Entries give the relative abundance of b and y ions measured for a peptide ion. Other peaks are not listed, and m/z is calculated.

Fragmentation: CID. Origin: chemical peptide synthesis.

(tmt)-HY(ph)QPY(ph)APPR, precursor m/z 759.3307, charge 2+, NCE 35
m/z 1343.542 (7) = b_8
m/z 1246.490 (7) = b_7
m/z 1151.432 (13) = y_8
m/z 1149.437 (94) = b_6
m/z 1078.400 (31) = b_5
m/z 908.403 (2) = y_7
m/z 835.370 (4) = b_4
m/z 780.344 (81) = y_6
m/z 738.317 (100) = b_3
m/z 683.291 (8) = y_5
m/z 672.275 (13) = b_8^2
m/z 623.748 (2) = b_7^2
m/z 610.259 (30) = b_2
m/z 575.222 (3) = b_6^2
m/z 539.704 (3) = b_5^2
m/z 440.262 (37) = y_4
m/z 418.189 (3) = b_4^2
m/z 390.676 (1) = y_6^2
m/z 369.224 (72) = y_3
m/z 367.229 (7) = b_1
m/z 342.149 (5) = y_5^2
m/z 272.172 (4) = y_2

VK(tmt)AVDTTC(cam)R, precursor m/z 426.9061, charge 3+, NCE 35
m/z 822.377 (1) = y_7
m/z 751.340 (3) = y_6
m/z 652.272 (81) = y_5
m/z 627.439 (3) = b_4
m/z 590.321 (4) = y_8^2
m/z 552.800 (2) = b_8^2
m/z 537.245 (14) = y_4
m/z 528.371 (46) = b_3
m/z 472.784 (1) = b_7^2
m/z 457.334 (30) = b_2
m/z 436.197 (7) = y_3
m/z 411.692 (100) = y_7^2
m/z 376.174 (12) = y_6^2
m/z 371.737 (19) = b_5^2
m/z 335.150 (3) = y_2
m/z 326.640 (3) = y_5^2
m/z 314.223 (30) = b_4^2
m/z 264.689 (9) = b_3^2
m/z 229.170 (2) = b_2^2
m/z 175.119 (2) = y_1

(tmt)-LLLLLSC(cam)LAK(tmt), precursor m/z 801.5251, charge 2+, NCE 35
m/z 1259.796 (29) = y_9
m/z 1226.774 (14) = b_9
m/z 1155.737 (8) = b_8
m/z 1146.712 (29) = y_8
m/z 1042.653 (5) = b_7
m/z 1033.628 (57) = y_7
m/z 920.544 (89) = y_6
m/z 882.623 (11) = b_6
m/z 807.460 (35) = y_5
m/z 795.591 (12) = b_5
m/z 720.428 (20) = y_4
m/z 682.506 (100) = b_4
m/z 630.402 (3) = y_9^2
m/z 569.422 (78) = b_3
m/z 560.397 (13) = y_3
m/z 456.338 (45) = b_2
m/z 447.313 (16) = y_2
m/z 376.276 (24) = y_1
m/z 343.254 (27) = b_1

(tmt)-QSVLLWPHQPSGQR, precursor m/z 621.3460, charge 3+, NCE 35
m/z 1092.533 (2) = y_9
m/z 956.577 (56) = b_6
m/z 906.454 (52) = y_8
m/z 844.460 (7) = b_13^2
m/z 809.401 (20) = y_7
m/z 780.430 (2) = b_12^2
m/z 770.497 (84) = b_5
m/z 752.905 (3) = y_13^2
m/z 751.919 (2) = b_11^2
m/z 672.342 (39) = y_6
m/z 659.877 (49) = b_9^2
m/z 657.413 (34) = b_4
m/z 603.312 (12) = y_10^2
m/z 595.848 (14) = b_8^2
m/z 546.770 (16) = y_9^2
m/z 544.329 (100) = b_3
m/z 453.731 (68) = y_8^2
m/z 447.231 (3) = y_4
m/z 445.261 (17) = b_2
m/z 405.204 (24) = y_7^2
m/z 360.199 (2) = y_3
m/z 358.229 (3) = b_1

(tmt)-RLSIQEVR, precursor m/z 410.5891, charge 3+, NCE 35
m/z 644.373 (2) = y_5
m/z 586.387 (1) = b_3
m/z 531.289 (9) = y_4
m/z 528.324 (15) = b_7^2
m/z 478.790 (100) = b_6^2
m/z 414.269 (8) = b_5^2
m/z 403.230 (4) = y_3
m/z 386.271 (2) = b_1
m/z 366.206 (2) = y_6^2
m/z 350.239 (3) = b_4^2
m/z 293.697 (2) = b_3^2
m/z 274.187 (43) = y_2
m/z 266.148 (3) = y_4^2
m/z 193.639 (2) = b_1^2
m/z 175.119 (9) = y_1

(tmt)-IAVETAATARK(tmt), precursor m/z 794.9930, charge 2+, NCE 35
m/z 1246.732 (100) = y_10
m/z 1213.710 (44) = b_10
m/z 1175.695 (44) = y_9
m/z 1076.626 (73) = y_8
m/z 1057.609 (6) = b_9
m/z 986.572 (10) = b_8
m/z 947.584 (79) = y_7
m/z 885.524 (17) = b_7
m/z 846.536 (35) = y_6
m/z 814.487 (23) = b_6
m/z 775.499 (31) = y_5
m/z 743.450 (29) = b_5
m/z 704.462 (25) = y_4
m/z 642.402 (71) = b_4
m/z 623.869 (15) = y_10^2
m/z 607.359 (25) = b_10^2
m/z 603.414 (15) = y_3
m/z 588.351 (12) = y_9^2
m/z 538.817 (6) = y_8^2
m/z 532.377 (12) = y_2
m/z 513.360 (42) = b_3
m/z 474.295 (19) = y_7^2
m/z 414.291 (65) = b_2
m/z 388.253 (2) = y_5^2
m/z 376.276 (48) = y_1
m/z 343.254 (46) = b_1

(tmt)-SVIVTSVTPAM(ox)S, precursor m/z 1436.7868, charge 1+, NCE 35
m/z 1331.744 (11) = b_11
m/z 1184.709 (10) = b_10
m/z 1016.619 (100) = b_8
m/z 915.571 (22) = b_7
m/z 816.503 (15) = b_6
m/z 729.471 (21) = b_5
m/z 628.423 (21) = b_4
m/z 529.355 (16) = b_3
m/z 522.223 (1) = y_5
m/z 416.271 (4) = b_2

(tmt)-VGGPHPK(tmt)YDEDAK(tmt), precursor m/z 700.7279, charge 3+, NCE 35
m/z 1423.783 (3) = y_8
m/z 1326.731 (2) = y_7
m/z 1131.704 (2) = b_7
m/z 969.473 (10) = y_6
m/z 886.473 (40) = y_12^2
m/z 862.954 (7) = b_12^2
m/z 857.962 (8) = y_11^2
m/z 829.451 (6) = y_10^2
m/z 827.435 (100) = b_11^2
m/z 806.409 (7) = y_5
m/z 780.925 (2) = y_9^2
m/z 774.446 (2) = b_6
m/z 769.922 (8) = b_10^2
m/z 712.395 (78) = y_8^2
m/z 705.401 (9) = b_9^2
m/z 691.382 (37) = y_4
m/z 677.393 (51) = b_5
m/z 663.869 (4) = y_7^2
m/z 647.887 (15) = b_8^2
m/z 566.356 (11) = b_7^2
m/z 562.340 (9) = y_3
m/z 540.334 (1) = b_4
m/z 447.313 (59) = y_2
m/z 443.282 (5) = b_3
m/z 386.260 (7) = b_2
m/z 376.276 (11) = y_1
m/z 346.195 (4) = y_4^2
m/z 329.239 (11) = b_1

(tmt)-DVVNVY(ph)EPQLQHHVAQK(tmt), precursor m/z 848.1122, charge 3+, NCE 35
m/z 1731.830 (2) = b_12
m/z 1594.772 (11) = b_11
m/z 1466.713 (9) = b_10
m/z 1414.812 (4) = y_10
m/z 1353.629 (16) = b_9
m/z 1225.570 (1) = b_8
m/z 1189.700 (5) = y_8
m/z 1128.518 (62) = b_7
m/z 1099.570 (15) = y_16^2
m/z 1084.030 (17) = b_16^2
m/z 1076.616 (10) = y_7
m/z 1050.036 (19) = y_15^2
m/z 1020.001 (19) = b_15^2
m/z 1000.501 (32) = y_14^2
m/z 999.475 (12) = b_6
m/z 984.483 (41) = b_14^2
m/z 948.558 (27) = y_6
m/z 943.480 (10) = y_13^2
m/z 934.948 (51) = b_13^2
m/z 893.946 (20) = y_12^2
m/z 866.419 (15) = b_12^2
m/z 811.499 (68) = y_5
m/z 772.431 (5) = y_11^2
m/z 756.445 (30) = b_5
m/z 707.909 (100) = y_10^2
m/z 674.440 (64) = y_4
m/z 659.383 (4) = y_9^2
m/z 657.377 (21) = b_4
m/z 595.354 (30) = y_8^2
m/z 575.371 (85) = y_3
m/z 543.334 (25) = b_3
m/z 538.812 (4) = y_7^2
m/z 504.334 (18) = y_2
m/z 474.782 (29) = y_6^2
m/z 444.266 (18) = b_2
m/z 406.253 (11) = y_5^2
m/z 376.276 (25) = y_1
m/z 345.197 (24) = b_1

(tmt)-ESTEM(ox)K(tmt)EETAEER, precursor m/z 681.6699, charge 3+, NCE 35
m/z 934.945 (40) = b_12^2
m/z 870.424 (100) = b_11^2
m/z 655.339 (40) = b_7^2
m/z 605.289 (20) = y_5
m/z 304.162 (80) = y_2

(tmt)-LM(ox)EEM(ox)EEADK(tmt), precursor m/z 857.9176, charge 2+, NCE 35
m/z 1372.581 (8) = y_9
m/z 1339.559 (58) = b_9
m/z 1225.546 (6) = y_8
m/z 1224.533 (6) = b_8
m/z 1153.495 (13) = b_7
m/z 1096.503 (11) = y_7
m/z 1024.453 (9) = b_6
m/z 967.460 (9) = y_6
m/z 895.410 (3) = b_5
m/z 820.425 (6) = y_5
m/z 748.375 (17) = b_4
m/z 691.382 (17) = y_4
m/z 619.332 (10) = b_3
m/z 562.340 (24) = y_3
m/z 491.303 (9) = y_2
m/z 490.290 (5) = b_2
m/z 376.276 (100) = y_1
m/z 343.254 (8) = b_1

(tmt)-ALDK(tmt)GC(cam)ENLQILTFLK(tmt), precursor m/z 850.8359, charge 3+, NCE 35
m/z 1346.714 (5) = b_8
m/z 1318.830 (3) = y_9
m/z 1204.787 (3) = y_8
m/z 1125.650 (5) = y_15^2
m/z 1103.628 (3) = b_6
m/z 1091.703 (11) = y_7
m/z 1088.116 (13) = b_15^2
m/z 1069.108 (8) = y_14^2
m/z 1031.574 (11) = b_14^2
m/z 1011.595 (53) = y_13^2
m/z 963.644 (18) = y_6
m/z 958.040 (26) = b_13^2
m/z 907.516 (24) = b_12^2
m/z 886.576 (5) = b_4
m/z 832.966 (18) = y_12^2
m/z 804.455 (3) = y_11^2
m/z 794.432 (100) = b_10^2
m/z 737.476 (42) = y_4
m/z 730.403 (29) = b_9^2
m/z 724.440 (5) = y_10^2
m/z 673.861 (16) = b_8^2
m/z 659.918 (5) = y_9^2
m/z 636.428 (26) = y_3
m/z 616.839 (8) = b_7^2
m/z 602.897 (24) = y_8^2
m/z 529.318 (37) = b_3
m/z 489.360 (21) = y_2
m/z 443.792 (5) = b_4^2
m/z 414.291 (5) = b_2
m/z 376.276 (26) = y_1
m/z 301.207 (5) = b_1